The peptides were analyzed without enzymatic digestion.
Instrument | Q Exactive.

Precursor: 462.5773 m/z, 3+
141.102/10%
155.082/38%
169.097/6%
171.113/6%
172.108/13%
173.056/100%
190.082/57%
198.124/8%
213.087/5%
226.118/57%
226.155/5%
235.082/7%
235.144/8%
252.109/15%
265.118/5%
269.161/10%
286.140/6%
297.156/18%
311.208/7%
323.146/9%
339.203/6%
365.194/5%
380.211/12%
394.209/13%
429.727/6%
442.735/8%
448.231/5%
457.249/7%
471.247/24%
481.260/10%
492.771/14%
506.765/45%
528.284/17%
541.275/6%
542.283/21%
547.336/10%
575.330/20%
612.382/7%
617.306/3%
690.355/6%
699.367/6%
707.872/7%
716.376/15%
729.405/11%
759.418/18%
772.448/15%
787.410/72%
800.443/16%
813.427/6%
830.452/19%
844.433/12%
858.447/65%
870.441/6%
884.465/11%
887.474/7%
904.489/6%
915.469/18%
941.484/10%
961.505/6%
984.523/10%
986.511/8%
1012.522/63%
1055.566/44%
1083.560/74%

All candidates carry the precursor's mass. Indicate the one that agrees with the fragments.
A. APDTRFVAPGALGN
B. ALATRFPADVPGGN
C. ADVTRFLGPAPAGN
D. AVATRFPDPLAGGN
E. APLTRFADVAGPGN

The answer is APDTRFVAPGALGN, option A. Compare the matched b and y ions: 11 for A, 1 for B, 3 for C, 5 for D and 2 for E.

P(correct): 0.99
Annotation: 173.056 (y2-NH3) | 1083.560 (b11) | 787.410 (b7) | 858.447 (b8) | 1012.522 (b10) | 190.082 (y2) | 226.118 (internal APG) | 506.765 (b10^2) | 1055.566 (a11) | 155.082 (internal PG) | 542.283 (b11^2) | 830.452 (a8) | 759.418 (a7) | 297.156 (internal APGA) | 716.376 (internal PDTRFV) | 492.771 (y10-NH3^2) | 394.209 (b7^2) | 141.102 (a2) | 984.523 (y10-NH3) | 171.113 (internal VA) | 169.097 (b2) | 286.140 (y3-NH3) | 541.275 (b5) | 339.203 (internal PGAL) | 429.727 (b8^2) | 213.087 (internal PD) | 617.306 (internal PDTRF)